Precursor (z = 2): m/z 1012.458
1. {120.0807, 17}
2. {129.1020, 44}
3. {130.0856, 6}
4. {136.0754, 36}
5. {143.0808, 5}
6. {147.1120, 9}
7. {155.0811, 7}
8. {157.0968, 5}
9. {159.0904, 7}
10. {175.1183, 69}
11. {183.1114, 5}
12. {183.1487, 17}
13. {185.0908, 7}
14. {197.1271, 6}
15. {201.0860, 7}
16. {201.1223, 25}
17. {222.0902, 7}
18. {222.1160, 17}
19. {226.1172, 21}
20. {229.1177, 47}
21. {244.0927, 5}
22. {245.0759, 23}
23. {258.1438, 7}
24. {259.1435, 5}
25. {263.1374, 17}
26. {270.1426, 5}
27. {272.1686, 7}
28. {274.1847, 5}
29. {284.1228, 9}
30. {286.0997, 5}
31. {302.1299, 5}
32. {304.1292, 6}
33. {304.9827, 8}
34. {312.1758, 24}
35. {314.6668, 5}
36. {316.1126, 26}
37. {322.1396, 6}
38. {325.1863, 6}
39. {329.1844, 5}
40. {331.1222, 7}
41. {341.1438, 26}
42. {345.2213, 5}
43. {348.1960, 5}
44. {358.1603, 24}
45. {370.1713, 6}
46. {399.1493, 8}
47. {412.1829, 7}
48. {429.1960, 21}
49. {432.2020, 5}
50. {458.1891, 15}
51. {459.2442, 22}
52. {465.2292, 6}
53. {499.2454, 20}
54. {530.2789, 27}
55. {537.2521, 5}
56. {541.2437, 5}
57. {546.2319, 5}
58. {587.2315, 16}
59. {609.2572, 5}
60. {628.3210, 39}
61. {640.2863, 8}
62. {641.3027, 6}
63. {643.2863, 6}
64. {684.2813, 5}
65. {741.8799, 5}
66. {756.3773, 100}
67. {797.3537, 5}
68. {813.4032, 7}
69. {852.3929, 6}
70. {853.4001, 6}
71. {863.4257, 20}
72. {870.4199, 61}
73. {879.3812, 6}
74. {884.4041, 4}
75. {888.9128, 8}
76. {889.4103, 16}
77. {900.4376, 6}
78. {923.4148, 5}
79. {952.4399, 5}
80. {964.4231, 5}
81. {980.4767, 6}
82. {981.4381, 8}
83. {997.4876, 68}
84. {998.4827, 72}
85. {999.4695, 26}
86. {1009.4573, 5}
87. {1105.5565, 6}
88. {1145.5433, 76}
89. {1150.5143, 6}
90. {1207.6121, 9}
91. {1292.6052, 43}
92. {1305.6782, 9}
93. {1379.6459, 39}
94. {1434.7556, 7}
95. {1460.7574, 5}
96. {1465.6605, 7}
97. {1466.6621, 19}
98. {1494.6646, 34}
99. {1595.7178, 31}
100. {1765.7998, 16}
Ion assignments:
mz,ion
175.1183,y1 +R
312.1758,y2 +H
459.2442,y3 +F
530.2789,y4 +A
756.3773,y6 +PE
870.4199,y7 +N
998.4827,y8 +Q
1145.5433,y9 +F
1292.6052,y10 +F
1379.6459,y11 +S
1595.7178,y13 +TD
229.1177,b2 +LD
358.1603,b3 +E
429.1960,b4 +A
853.4001,y7-NH3
980.4767,y8-H2O
201.1223,a2
201.0860,internal EA
245.0759,internal DE
316.1126,internal DEA
341.1438,internal NPE
412.1829,internal NPEA
120.0807,immonium F
Best match: LDEATDSFFQNPEAFHR
Chance of being right: 99%
Modified residues: none; Molecular formula: C90H126N24O30; Monoisotopic mass: 2022.9072 Da; Bond coverage: 13 of 16

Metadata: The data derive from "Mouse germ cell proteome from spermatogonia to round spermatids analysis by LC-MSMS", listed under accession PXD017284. Sample species: Mus musculus. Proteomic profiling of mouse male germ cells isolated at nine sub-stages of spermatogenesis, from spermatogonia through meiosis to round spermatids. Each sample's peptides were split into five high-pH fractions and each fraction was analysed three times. Recorded for this sample: material: male germ cells; time: round spermatids; fraction: fraction 1. The digesting enzyme was trypsin. Spectra were acquired by HCD fragmentation; the instrument was Q Exactive HF.